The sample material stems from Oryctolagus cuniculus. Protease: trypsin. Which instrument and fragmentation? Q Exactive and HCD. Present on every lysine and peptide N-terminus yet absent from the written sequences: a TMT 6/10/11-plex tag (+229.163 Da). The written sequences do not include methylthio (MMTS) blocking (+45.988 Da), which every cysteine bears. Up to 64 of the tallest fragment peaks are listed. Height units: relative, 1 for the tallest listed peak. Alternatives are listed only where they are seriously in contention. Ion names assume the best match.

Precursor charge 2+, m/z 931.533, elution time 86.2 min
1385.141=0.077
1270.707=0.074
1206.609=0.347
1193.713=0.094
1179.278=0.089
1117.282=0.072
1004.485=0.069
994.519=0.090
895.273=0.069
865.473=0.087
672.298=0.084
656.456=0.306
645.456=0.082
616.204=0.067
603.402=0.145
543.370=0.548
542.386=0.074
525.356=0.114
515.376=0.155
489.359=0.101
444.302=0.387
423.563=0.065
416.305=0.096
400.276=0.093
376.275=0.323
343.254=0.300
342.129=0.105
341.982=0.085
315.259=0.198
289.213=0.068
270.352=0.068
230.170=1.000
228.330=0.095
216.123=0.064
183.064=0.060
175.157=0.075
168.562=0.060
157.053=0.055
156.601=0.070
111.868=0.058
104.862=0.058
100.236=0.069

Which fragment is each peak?
376.275 y(1) +K
489.359 y(2) +L
603.402 y(3) +N
994.519 y(6) +ELC
1206.609 y(8) +PD
343.254 b(1) +L
444.302 b(2) +T
543.370 b(3) +V
656.456 b(4) +L
525.356 b(3)-H2O
315.259 a(1)
416.305 a(2)
515.376 a(3)
342.129 int. PDE
230.170 intact tag

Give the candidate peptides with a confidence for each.
LTVLPDELCNLK, probability 99%

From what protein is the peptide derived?
Leucine-rich repeat-containing protein 57 (LRRC57, G1T0E9), residues 74 to 85.

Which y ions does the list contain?
y1, y2, y3, y6 and y8.